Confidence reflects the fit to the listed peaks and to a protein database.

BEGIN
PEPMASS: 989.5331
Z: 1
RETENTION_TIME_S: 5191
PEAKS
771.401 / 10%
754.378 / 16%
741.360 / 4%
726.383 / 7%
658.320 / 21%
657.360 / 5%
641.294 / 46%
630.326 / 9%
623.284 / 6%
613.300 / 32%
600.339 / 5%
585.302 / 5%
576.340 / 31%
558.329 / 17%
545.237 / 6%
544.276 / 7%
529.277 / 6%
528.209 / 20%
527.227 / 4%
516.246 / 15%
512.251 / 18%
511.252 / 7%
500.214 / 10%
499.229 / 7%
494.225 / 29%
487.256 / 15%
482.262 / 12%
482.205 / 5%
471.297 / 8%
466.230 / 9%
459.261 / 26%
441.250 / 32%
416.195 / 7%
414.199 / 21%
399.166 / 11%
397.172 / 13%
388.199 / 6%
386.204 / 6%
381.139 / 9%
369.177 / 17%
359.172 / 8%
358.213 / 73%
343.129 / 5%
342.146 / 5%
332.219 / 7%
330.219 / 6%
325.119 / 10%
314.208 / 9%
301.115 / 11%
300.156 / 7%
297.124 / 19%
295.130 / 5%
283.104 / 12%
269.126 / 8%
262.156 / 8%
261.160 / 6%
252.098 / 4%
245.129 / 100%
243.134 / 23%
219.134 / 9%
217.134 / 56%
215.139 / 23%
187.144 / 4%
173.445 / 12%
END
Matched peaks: y2 +TV 219.13 | y3 +L 332.22 | y5 +PF 576.34 | b2 +LE 243.13 | b3 +G 300.16 | b4 +N 414.20 | b5 +P 511.25 | b6 +F 658.32 | b7 +L 771.40 | y3-H2O 314.21 | y5-H2O 558.33 | b4-NH3 397.17 | b5-NH3 494.23 | b6-NH3 641.29 | b7-NH3 754.38 | a2 215.14 | a4 386.20 | a6 630.33 | internal GNP 269.13 | internal EGN-H2O 283.10 | internal EGN 301.12 | internal PFL 358.21 | internal NPF 359.17 | internal GNPF 416.20 | internal PFLT 459.26
Peptide call: LEGNPFLTV (0.99)
PTMs: none
Monoisotopic mass: 988.5229 Da
Share of listed intensity explained: 46%
Backbone bonds with an ion: 6 of 8
Neutral mass: 988.526 Da
Order taken from the database: L1-E2, T8-V9

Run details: The sample was prepared from Homo sapiens. Prep note: protease digestion skipped. Measurements were performed with Orbitrap Fusion as the instrument.